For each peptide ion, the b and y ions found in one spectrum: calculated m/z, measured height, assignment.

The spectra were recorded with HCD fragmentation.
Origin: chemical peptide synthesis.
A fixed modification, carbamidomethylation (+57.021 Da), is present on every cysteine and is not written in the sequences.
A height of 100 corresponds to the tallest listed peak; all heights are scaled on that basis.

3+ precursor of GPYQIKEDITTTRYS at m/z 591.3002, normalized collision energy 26
106.0499 2 y1
155.0815 26 b2
269.1132 3 y2
314.1585 10 y5(2+)
318.1448 12 b3
364.6823 19 y6(2+)
408.7162 1 b7(2+)
421.2243 2 y7(2+)
425.2143 7 y3
446.2034 14 b4
466.2296 30 b8(2+)
522.7717 10 b9(2+)
526.2620 37 y4
543.2591 3 y9(2+)
559.2875 23 b5
573.2955 17 b10(2+)
607.3066 16 y10(2+)
623.8193 1 b11(2+)
627.3097 77 y5
663.8486 21 y11(2+)
687.3824 2 b6
727.8779 15 y12(2+)
728.3574 100 y6
752.3937 3 b13(2+)
809.4096 35 y13(2+)
816.4250 3 b7
833.9254 2 b14(2+)
841.4414 7 y7
931.4520 29 b8
956.4683 4 y8
1044.5360 15 b9
1085.5110 4 y9
1145.5837 3 b10

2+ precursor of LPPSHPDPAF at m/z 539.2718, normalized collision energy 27
166.0863 25 y1
211.1441 30 b2
237.1234 3 y2
334.1761 26 y3
372.6874 2 b7(2+)
421.2138 4 b8(2+)
434.2034 1 y8(2+)
449.2031 1 y4
482.7298 78 y9(2+)
532.2878 8 b5
546.2559 16 y5
683.3148 3 y6
744.3675 14 b7
770.3468 2 y7
841.4203 1 b8
867.3995 100 y8
912.4574 10 b9
964.4523 14 y9

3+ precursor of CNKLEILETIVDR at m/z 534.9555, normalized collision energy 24
175.1190 11 y1
251.6528 7 y4(2+)
275.0808 2 b2
290.1459 15 y2
302.1767 10 y5(2+)
323.1549 7 b5(2+)
366.6980 5 y6(2+)
379.6969 28 b6(2+)
389.2143 74 y3
403.1758 3 b3
423.2400 9 y7(2+)
436.2390 21 b7(2+)
479.7820 1 y8(2+)
500.7602 27 b8(2+)
502.2984 43 y4
516.2599 5 b4
551.2841 17 b9(2+)
603.3461 100 y5
607.8261 1 b10(2+)
645.3025 34 b5
664.8928 2 y11(2+)
732.3887 92 y6
758.3865 83 b6
845.4727 19 y7
871.4706 22 b7
958.5568 2 y8
1000.5132 9 b8
1101.5609 5 b9

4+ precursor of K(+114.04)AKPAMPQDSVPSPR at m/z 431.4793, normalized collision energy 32
175.1190 7 y1
221.6423 1 b3(2+)
228.6319 22 y4(2+)
272.1717 11 y2
305.6872 2 b5(2+)
314.1823 1 b2
359.2037 14 y3
371.2074 2 b6(2+)
419.7338 3 b7(2+)
442.2773 10 b3
456.2565 100 y4
491.7513 2 y9(2+)
494.2574 2 y14(3+)
541.2766 6 b9(2+)
555.3250 2 y5
584.7926 6 b10(2+)
610.3671 9 b5
642.3569 3 y6
726.3692 1 b13(2+)
741.4076 31 b6
757.3839 4 y7
885.4424 3 y8
966.5189 2 b8
1081.5459 2 b9

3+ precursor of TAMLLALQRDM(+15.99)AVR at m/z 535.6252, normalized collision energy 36
173.0921 100 b2
175.1190 59 y1
304.1326 39 b3
345.2245 8 y3
417.2166 4 b4
446.2269 10 y7(2+)
492.2599 14 y4
502.7689 18 y8(2+)
538.2875 51 y9(2+)
594.8295 78 y10(2+)
607.2868 2 y5
651.3715 57 y11(2+)
716.8918 51 y12(2+)
752.4103 8 y13(2+)

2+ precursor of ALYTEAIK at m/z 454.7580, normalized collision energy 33
147.1128 11 y1
185.1284 21 b2
260.1969 12 y2
331.2340 17 y3
362.6974 3 y6(2+)
460.2766 12 y4
561.3243 37 y5
578.2820 7 b5
724.3876 100 y6
837.4716 6 y7

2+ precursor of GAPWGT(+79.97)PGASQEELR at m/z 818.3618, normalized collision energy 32
175.1190 3 y1
226.1186 6 b3
288.2030 6 y2
417.2456 3 y3
469.2194 4 b5
493.7487 4 y9(2+)
674.3468 3 y5
754.3325 32 y13(2+)
761.3788 10 y6
832.4159 5 y7
889.4374 10 y8
986.4902 100 y9
1224.5256 8 y11
1410.6050 2 y12